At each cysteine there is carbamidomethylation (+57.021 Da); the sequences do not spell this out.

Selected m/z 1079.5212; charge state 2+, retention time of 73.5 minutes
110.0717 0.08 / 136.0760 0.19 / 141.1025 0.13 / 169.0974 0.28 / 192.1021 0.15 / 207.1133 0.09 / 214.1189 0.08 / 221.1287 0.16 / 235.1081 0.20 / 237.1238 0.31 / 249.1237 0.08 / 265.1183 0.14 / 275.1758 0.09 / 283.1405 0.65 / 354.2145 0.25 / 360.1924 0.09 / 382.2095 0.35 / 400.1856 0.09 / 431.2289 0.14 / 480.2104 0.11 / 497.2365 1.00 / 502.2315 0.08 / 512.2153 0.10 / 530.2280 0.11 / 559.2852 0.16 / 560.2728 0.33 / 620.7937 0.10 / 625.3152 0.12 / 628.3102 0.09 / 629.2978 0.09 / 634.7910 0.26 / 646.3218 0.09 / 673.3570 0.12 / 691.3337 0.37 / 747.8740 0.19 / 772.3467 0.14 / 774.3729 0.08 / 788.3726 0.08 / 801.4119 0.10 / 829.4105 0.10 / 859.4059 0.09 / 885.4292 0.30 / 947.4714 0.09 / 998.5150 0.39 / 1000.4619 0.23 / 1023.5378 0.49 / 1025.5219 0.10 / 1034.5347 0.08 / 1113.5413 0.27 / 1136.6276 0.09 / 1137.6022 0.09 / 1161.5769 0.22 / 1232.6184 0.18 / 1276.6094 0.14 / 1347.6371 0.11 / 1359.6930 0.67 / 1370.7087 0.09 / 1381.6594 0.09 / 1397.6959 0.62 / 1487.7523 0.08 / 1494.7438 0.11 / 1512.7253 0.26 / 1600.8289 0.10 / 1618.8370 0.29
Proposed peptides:
1. YTPANVDPYLCTHLIYAF (0.85)
Theoretical neutral mass: 2157.0241 Da; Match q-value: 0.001; Taxon: Danio rerio; Precursor neutral mass: 2157.028 Da; Cleavage: one end was not made by the enzyme
Fragment ions:
110.0717 0.08 [immonium H] / 136.0760 0.19 [immonium Y] / 141.1025 0.13 [unassigned] / 169.0974 0.28 [unassigned] / 192.1021 0.15 [unassigned] / 207.1133 0.09 [unassigned] / 214.1189 0.08 [unassigned] / 221.1287 0.16 [unassigned] / 235.1081 0.20 [unassigned] / 237.1238 0.31 [y2] / 249.1237 0.08 [unassigned] / 265.1183 0.14 [b2] / 275.1758 0.09 [unassigned] / 283.1405 0.65 [unassigned] / 354.2145 0.25 [unassigned] / 360.1924 0.09 [unassigned] / 382.2095 0.35 [unassigned] / 400.1856 0.09 [y3] / 431.2289 0.14 [unassigned] / 480.2104 0.11 [unassigned] / 497.2365 1.00 [unassigned] / 502.2315 0.08 [unassigned] / 512.2153 0.10 [unassigned] / 530.2280 0.11 [b5-NH3] / 559.2852 0.16 [unassigned] / 560.2728 0.33 [unassigned] / 620.7937 0.10 [unassigned] / 625.3152 0.12 [unassigned] / 628.3102 0.09 [b6-H2O] / 629.2978 0.09 [b6-NH3] / 634.7910 0.26 [unassigned] / 646.3218 0.09 [b6] / 673.3570 0.12 [unassigned] / 691.3337 0.37 [unassigned] / 747.8740 0.19 [unassigned] / 772.3467 0.14 [unassigned] / 774.3729 0.08 [unassigned] / 788.3726 0.08 [unassigned] / 801.4119 0.10 [unassigned] / 829.4105 0.10 [unassigned] / 859.4059 0.09 [unassigned] / 885.4292 0.30 [unassigned] / 947.4714 0.09 [y16²⁺] / 998.5150 0.39 [unassigned] / 1000.4619 0.23 [unassigned] / 1023.5378 0.49 [unassigned] / 1025.5219 0.10 [unassigned] / 1034.5347 0.08 [unassigned] / 1113.5413 0.27 [unassigned] / 1136.6276 0.09 [unassigned] / 1137.6022 0.09 [unassigned] / 1161.5769 0.22 [unassigned] / 1232.6184 0.18 [unassigned] / 1276.6094 0.14 [unassigned] / 1347.6371 0.11 [unassigned] / 1359.6930 0.67 [unassigned] / 1370.7087 0.09 [unassigned] / 1381.6594 0.09 [unassigned] / 1397.6959 0.62 [y11] / 1487.7523 0.08 [unassigned] / 1494.7438 0.11 [unassigned] / 1512.7253 0.26 [y12] / 1600.8289 0.10 [unassigned] / 1618.8370 0.29 [unassigned]

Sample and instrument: In terms of species, the sample is from Danio rerio. Label-free proteomics of the zebrafish gastrointestinal tract to identify proteins underlying sexual dimorphism in digestion, absorption and drug metabolism. Sample conditions: material: gastrointestinal tract. Proteins were digested with trypsin. Setup: Q Exactive HF, HCD.